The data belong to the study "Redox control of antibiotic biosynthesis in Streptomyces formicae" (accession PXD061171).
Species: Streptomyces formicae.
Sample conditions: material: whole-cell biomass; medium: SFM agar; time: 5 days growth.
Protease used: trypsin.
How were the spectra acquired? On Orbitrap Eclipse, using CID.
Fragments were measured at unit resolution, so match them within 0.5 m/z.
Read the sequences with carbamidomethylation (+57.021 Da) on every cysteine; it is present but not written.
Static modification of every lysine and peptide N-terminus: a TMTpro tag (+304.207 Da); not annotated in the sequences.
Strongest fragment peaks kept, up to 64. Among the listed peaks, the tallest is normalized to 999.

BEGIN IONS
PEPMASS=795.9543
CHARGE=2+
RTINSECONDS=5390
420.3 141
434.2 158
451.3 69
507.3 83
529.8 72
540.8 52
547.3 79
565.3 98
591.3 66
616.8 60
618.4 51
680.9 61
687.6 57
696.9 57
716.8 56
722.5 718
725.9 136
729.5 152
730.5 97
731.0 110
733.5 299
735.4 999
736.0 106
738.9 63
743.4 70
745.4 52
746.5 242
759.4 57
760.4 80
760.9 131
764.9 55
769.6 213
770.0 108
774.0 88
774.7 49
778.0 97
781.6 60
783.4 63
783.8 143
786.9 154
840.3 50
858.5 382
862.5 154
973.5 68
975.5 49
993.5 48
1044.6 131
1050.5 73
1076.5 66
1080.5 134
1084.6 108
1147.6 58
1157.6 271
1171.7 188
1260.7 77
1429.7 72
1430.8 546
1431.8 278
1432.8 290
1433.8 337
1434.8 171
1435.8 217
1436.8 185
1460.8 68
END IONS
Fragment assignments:
| m/z | ion |
|---|---|
| 858.5 | y8 |
| 733.5 | b4 |
| 1157.6 | y11 |
| 434.2 | b1 |
| 786.9 | prec-H2O²⁺ |
| 862.5 | b5 |
| 729.5 | y7 |
| 1044.6 | y10 |
| 547.3 | b2 |
| 1260.7 | b9 |
| 973.5 | y9 |
| 1076.5 | b7 |
| 1147.6 | b8 |
| 618.4 | b3 |
| 975.5 | b6 |
Top candidate: ELADELTALGVR, probability 99%
Mods: only the fixed ones
Elemental formula: C63[13C]7H120N16[15N]2O23
Mass error: -0.6 ppm
Bond coverage: 9 of 11
Protein's organism: Streptomyces formicae
Precursor neutral mass: 1589.894 Da
Order taken from the database: G10-R12